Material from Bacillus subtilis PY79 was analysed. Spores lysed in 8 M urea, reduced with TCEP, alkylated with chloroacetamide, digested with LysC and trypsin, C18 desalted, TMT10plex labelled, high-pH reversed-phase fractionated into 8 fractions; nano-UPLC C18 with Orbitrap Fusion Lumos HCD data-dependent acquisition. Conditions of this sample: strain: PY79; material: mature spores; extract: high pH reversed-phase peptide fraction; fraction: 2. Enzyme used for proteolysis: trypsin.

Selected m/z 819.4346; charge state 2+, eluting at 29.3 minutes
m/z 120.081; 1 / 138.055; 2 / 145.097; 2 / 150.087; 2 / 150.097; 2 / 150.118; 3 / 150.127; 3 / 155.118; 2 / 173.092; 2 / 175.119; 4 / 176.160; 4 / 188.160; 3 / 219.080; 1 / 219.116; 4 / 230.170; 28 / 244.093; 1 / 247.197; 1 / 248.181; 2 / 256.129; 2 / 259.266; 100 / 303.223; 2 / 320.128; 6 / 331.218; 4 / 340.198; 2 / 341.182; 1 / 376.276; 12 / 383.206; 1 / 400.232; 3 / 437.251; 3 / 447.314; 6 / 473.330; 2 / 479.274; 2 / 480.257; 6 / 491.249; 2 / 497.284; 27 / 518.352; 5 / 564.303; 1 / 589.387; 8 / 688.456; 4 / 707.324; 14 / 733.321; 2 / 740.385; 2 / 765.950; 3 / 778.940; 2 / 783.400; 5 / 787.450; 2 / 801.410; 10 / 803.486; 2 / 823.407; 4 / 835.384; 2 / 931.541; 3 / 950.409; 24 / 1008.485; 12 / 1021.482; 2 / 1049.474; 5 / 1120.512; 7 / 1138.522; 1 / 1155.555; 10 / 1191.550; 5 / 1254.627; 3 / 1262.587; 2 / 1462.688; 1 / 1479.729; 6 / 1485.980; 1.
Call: [TMT6plex]-TC[Carbamidomethyl]TDQDVAAAK[TMT6plex]
Match confidence: 99%
Mods: a TMT 6/10/11-plex tag on the N-terminus, carbamidomethylation on C2 and a TMT 6/10/11-plex tag on K11
Bonds covered: 9 of 10
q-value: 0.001
Source protein: Manganese-dependent inorganic pyrophosphatase (ppaC, P37487)
Measured neutral mass: 1636.855 Da
Residues the ladder does not order: T3-D4
Peak annotations: y1 (376.276); y2 (447.314); y3 (518.352); y4 (589.387); y5 (688.456); y6 (803.486); y7 (931.541); b1 (331.218); b2 (491.249); b4 (707.324); b5 (835.384); b6 (950.409); b7 (1049.474); b8 (1120.512); b9 (1191.550); b10 (1262.587); a1 (303.223); a3 (564.303); a7 (1021.482); cleaved tag (230.170)